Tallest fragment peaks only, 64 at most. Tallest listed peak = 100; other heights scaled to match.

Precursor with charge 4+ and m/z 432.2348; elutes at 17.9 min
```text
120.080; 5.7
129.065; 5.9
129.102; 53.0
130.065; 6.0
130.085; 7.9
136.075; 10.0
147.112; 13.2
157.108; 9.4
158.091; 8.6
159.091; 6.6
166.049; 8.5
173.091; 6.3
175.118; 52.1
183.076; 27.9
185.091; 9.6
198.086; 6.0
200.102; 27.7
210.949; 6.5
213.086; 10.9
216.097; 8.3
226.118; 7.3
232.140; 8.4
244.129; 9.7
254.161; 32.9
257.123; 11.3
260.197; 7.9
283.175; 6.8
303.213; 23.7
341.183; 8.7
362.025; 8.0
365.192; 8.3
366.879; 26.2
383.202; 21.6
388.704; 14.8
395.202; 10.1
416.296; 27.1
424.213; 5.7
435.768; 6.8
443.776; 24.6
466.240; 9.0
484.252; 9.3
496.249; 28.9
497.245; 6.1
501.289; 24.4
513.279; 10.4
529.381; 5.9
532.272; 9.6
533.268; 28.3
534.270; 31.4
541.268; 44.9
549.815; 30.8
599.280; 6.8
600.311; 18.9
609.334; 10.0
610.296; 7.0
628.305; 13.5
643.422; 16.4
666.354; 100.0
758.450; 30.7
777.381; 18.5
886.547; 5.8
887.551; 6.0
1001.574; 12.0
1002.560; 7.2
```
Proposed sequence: RPETGSPDKDNLLKR
Confidence: very strong, 99%
Elemental formula: C72H124N24O25; Calculated mass: 1724.9169 Da; Order not shown by the fragments: R1-P2
Peaks accounted for:
```text
120.080; 5.7 "unknown"
129.065; 5.9 "unknown"
129.102; 53.0 "unknown"
130.065; 6.0 "unknown"
130.085; 7.9 "unknown"
136.075; 10.0 "unknown"
147.112; 13.2 "unknown"
157.108; 9.4 "y1-H2O+"
158.091; 8.6 "y1-NH3+"
159.091; 6.6 "unknown"
166.049; 8.5 "unknown"
173.091; 6.3 "unknown"
175.118; 52.1 "y1+"
183.076; 27.9 "unknown"
185.091; 9.6 "internal-SP"
198.086; 6.0 "unknown"
200.102; 27.7 "unknown"
210.949; 6.5 "unknown"
213.086; 10.9 "internal-PD"
216.097; 8.3 "unknown"
226.118; 7.3 "unknown"
232.140; 8.4 "unknown"
244.129; 9.7 "internal-DK"
254.161; 32.9 "b2+"
257.123; 11.3 "unknown"
260.197; 7.9 "unknown"
283.175; 6.8 "unknown"
303.213; 23.7 "y2+"
341.183; 8.7 "internal-PDK"
362.025; 8.0 "unknown"
365.192; 8.3 "b3-H2O+"
366.879; 26.2 "y9+++"
383.202; 21.6 "b3+"
388.704; 14.8 "unknown"
395.202; 10.1 "unknown"
416.296; 27.1 "y3+"
424.213; 5.7 "unknown"
435.768; 6.8 "unknown"
443.776; 24.6 "y7++"
466.240; 9.0 "b4-H2O+"
484.252; 9.3 "b4+"
496.249; 28.9 "unknown"
497.245; 6.1 "unknown"
501.289; 24.4 "y8++"
513.279; 10.4 "a5+"
529.381; 5.9 "y4+"
532.272; 9.6 "unknown"
533.268; 28.3 "unknown"
534.270; 31.4 "unknown"
541.268; 44.9 "b5+"
549.815; 30.8 "y9++"
599.280; 6.8 "b11++"
600.311; 18.9 "a6+"
609.334; 10.0 "unknown"
610.296; 7.0 "b6-H2O+"
628.305; 13.5 "b6+"
643.422; 16.4 "y5+"
666.354; 100.0 "unknown"
758.450; 30.7 "y6+"
777.381; 18.5 "unknown"
886.547; 5.8 "y7+"
887.551; 6.0 "y7+ M+1"
1001.574; 12.0 "y8+"
1002.560; 7.2 "unknown"
```

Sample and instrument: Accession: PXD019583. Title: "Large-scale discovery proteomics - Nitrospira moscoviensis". Organism(s): Nitrospira moscoviensis. The sample: run type: fraction series; strain: M-1; genome: NZ_CP011801.1; material: cells; medium: NOB mineral salts medium with nitrite; setting: membrane bioreactor, steady state; extract: soluble protein fraction, high pH reversed-phase fractionated; fraction: high pH fraction 3. Protease for the digest: trypsin. For these measurements the instrument was Q Exactive.